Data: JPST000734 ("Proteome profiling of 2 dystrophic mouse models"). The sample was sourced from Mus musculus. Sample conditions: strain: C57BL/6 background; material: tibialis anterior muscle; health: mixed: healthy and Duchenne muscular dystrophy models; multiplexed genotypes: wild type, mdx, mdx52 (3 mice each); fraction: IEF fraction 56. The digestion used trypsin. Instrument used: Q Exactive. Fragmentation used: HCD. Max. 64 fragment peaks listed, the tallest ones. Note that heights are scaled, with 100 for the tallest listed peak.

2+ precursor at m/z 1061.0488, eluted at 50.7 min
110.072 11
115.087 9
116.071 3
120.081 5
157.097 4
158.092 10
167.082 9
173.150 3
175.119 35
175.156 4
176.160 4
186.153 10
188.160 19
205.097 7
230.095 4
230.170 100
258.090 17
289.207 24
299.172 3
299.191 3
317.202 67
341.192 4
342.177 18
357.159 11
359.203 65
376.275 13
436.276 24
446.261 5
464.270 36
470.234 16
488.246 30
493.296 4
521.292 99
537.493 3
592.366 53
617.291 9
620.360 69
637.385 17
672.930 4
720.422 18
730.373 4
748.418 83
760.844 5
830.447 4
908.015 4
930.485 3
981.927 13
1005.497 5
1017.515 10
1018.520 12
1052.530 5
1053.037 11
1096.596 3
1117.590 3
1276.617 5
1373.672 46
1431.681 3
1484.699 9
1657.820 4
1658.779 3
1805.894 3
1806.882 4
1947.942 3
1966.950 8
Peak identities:
- F immonium, 120.081
- GV internal, 157.097
- y1-NH3, 158.092
- y1, 175.119
- FG internal, 205.097
- PC[+57.0215]-CO internal, 230.095
- whole tag, 230.170
- PC[+57.0215] internal, 258.090
- a1, 289.207
- b1, 317.202
- y3-H2O, 341.192
- y3-NH3, 342.177
- PC[+57.0215]V internal, 357.159
- y3, 359.203
- a2, 436.276
- b2-H2O, 446.261
- b2, 464.270
- y4-H2O, 470.234
- y4, 488.246
- a3, 493.296
- b3, 521.292
- a4, 592.366
- y5, 617.291
- b4, 620.360
- a5, 720.422
- y6, 730.373
- b5, 748.418
- y8, 930.485
- b7, 1005.497
- y9, 1017.515
- y9 isotope, 1018.520
- precursor-NH3^2, 1052.530
- precursor-NH3^2 isotope, 1053.037
- y11, 1276.617
- y12, 1373.672
- y13-NH3, 1484.699
- y15, 1657.820
Call: [+229.1629]-SFGVQPC[+57.0215]VSTVLEEPSR
Conf.: 99%
Mods: a TMT 6/10/11-plex tag on the N-terminus and carbamidomethylation on C7
Theoretical neutral mass: 2120.0775 Da
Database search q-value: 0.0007
Protein: F-box only protein 30 (Fbxo30, Q8BJL1)
Residues: 587-603
Protein's organism: Mus musculus
Observed mass: 2120.083 Da
Residues the ladder does not order: T10-V11, P15-S16